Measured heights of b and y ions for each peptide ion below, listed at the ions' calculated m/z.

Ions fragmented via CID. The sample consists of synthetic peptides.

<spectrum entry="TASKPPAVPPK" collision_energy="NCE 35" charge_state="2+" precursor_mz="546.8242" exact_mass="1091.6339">
<mz_values>173.092 244.166 260.124 341.218 353.218 388.219 417.266 425.245 440.287 460.782 473.771 485.272 496.300 511.324 608.377 653.362 705.429 752.430 833.524 849.483 920.556 946.536</mz_values>
<intensity_values>300 1400 300 7100 500 400 300 500 1600 2400 200 400 600 500 400 300 10000 6802 900 900 1400 400</intensity_values>
<ion>"b(2)+" "y(2)+" "b(3)+" "y(3)+" "y(7)++" "b(4)+" "y(8)++" "b(9)++" "y(4)+" "y(9)++" "b(10)++" "b(5)+" "y(10)++" "y(5)+" "y(6)+" "b(7)+" "y(7)+" "b(8)+" "y(8)+" "b(9)+" "y(9)+" "b(10)+"</ion>
</spectrum>

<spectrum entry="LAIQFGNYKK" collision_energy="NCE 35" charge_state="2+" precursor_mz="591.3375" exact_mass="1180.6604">
<mz_values>185.128 275.208 298.213 426.271 438.271 442.735 499.277 518.285 534.795 552.314 573.340 609.336 630.361 744.404 756.404 884.462 907.467 997.547 1035.562 1068.584</mz_values>
<intensity_values>800 1000 3000 800 500 800 10000 200 4600 900 5098 3701 300 400 7202 4099 700 1801 1700 200</intensity_values>
<ion>"b(2)+" "y(2)+" "b(3)+" "b(4)+" "y(3)+" "y(7)++" "y(8)++" "b(9)++" "y(9)++" "y(4)+" "b(5)+" "y(5)+" "b(6)+" "b(7)+" "y(6)+" "y(7)+" "b(8)+" "y(8)+" "b(9)+" "y(9)+"</ion>
</spectrum>

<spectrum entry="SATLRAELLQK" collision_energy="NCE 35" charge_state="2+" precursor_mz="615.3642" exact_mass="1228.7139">
<mz_values>260.124 275.171 388.255 421.740 478.282 485.806 501.340 529.309 536.330 542.311 571.848 600.346 630.382 701.419 729.389 842.473 857.520 955.557 970.604 1071.652 1083.616</mz_values>
<intensity_values>200 1000 1300 400 600 500 3101 1200 1300 300 300 700 200 1100 5098 5698 400 10000 300 200 6602</intensity_values>
<ion>"b(3)+" "y(2)+" "y(3)+" "b(8)++" "b(9)++" "y(8)++" "y(4)+" "b(5)+" "y(9)++" "b(10)++" "y(10)++" "b(6)+" "y(5)+" "y(6)+" "b(7)+" "b(8)+" "y(7)+" "b(9)+" "y(8)+" "y(9)+" "b(10)+"</ion>
</spectrum>

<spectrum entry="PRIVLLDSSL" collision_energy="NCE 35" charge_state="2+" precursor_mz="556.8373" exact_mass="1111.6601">
<mz_values>219.134 254.161 290.202 306.166 346.745 367.245 404.258 421.193 447.774 466.314 491.290 508.311 534.277 579.398 647.361 692.482 746.429 807.509 859.513 894.541 981.573</mz_values>
<intensity_values>2800 500 400 1300 100 700 1899 2600 2500 3501 6201 200 4199 4099 2000 10000 300 5200 200 3401 2400</intensity_values>
<ion>"y(2)+" "b(2)+" "b(5)++" "y(3)+" "b(6)++" "b(3)+" "b(7)++" "y(4)+" "b(8)++" "b(4)+" "b(9)++" "y(9)++" "y(5)+" "b(5)+" "y(6)+" "b(6)+" "y(7)+" "b(7)+" "y(8)+" "b(8)+" "b(9)+"</ion>
</spectrum>

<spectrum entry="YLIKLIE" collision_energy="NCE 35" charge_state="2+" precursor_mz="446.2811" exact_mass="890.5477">
<mz_values>148.060 261.145 277.155 372.755 374.229 390.239 502.324 615.408 631.418 728.492 744.502</mz_values>
<intensity_values>900 300 4099 300 100 400 1200 10000 400 500 2800</intensity_values>
<ion>"y(1)+" "y(2)+" "b(2)+" "b(6)++" "y(3)+" "b(3)+" "y(4)+" "y(5)+" "b(5)+" "y(6)+" "b(6)+"</ion>
</spectrum>

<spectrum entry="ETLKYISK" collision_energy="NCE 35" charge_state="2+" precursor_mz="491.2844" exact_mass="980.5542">
<mz_values>234.145 426.763 510.292 638.387 748.424 751.471 835.456</mz_values>
<intensity_values>5000 10000 7500 5000 2500 5000 5000</intensity_values>
<ion>"y(2)+" "y(7)++" "y(4)+" "y(5)+" "b(6)+" "y(6)+" "b(7)+"</ion>
</spectrum>

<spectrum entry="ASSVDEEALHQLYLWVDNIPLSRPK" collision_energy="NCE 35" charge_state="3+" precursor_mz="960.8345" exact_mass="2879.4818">
<mz_values>300.695 349.221 400.267 460.204 462.785 487.299 520.298 569.833 584.267 589.246 600.383 640.810 662.872 697.436 718.289 719.414 722.341 778.883 789.326 800.946 810.520 857.488 871.923 902.410 921.517 924.562 978.971 990.047 1035.992 1039.469 1046.589 1082.107 1092.534 1138.658 1146.629 1167.528 1211.150 1241.118 1268.663 1280.612 1318.198 1319.169 1324.737 1361.714 1367.695 1437.821 1443.675 1556.759 1600.885 1742.838 1842.027 1956.934</mz_values>
<intensity_values>100 100 200 100 500 400 100 1100 300 200 400 200 400 10000 200 600 500 700 300 600 800 800 800 900 1300 1700 200 3101 500 3000 2100 2200 2100 2000 2100 500 1700 200 3701 1100 700 1300 1000 400 100 400 1000 1700 200 300 200 200</intensity_values>
<ion>"y(5)++" "y(6)++" "y(3)+" "b(5)+" "y(8)++" "y(4)+" "y(9)++" "y(10)++" "b(11)++" "b(6)+" "y(5)+" "b(12)++" "y(11)++" "y(6)+" "b(7)+" "y(12)++" "b(13)++" "b(14)++" "b(8)+" "y(13)++" "y(7)+" "y(14)++" "b(15)++" "b(9)+" "y(15)++" "y(8)+" "b(17)++" "y(16)++" "b(18)++" "b(10)+" "y(17)++" "y(18)++" "b(19)++" "y(10)+" "y(19)++" "b(11)+" "y(20)++" "b(22)++" "y(21)++" "b(12)+" "y(22)++" "b(23)++" "y(11)+" "y(23)++" "b(24)++" "y(12)+" "b(13)+" "b(14)+" "y(13)+" "b(15)+" "y(15)+" "b(17)+"</ion>
</spectrum>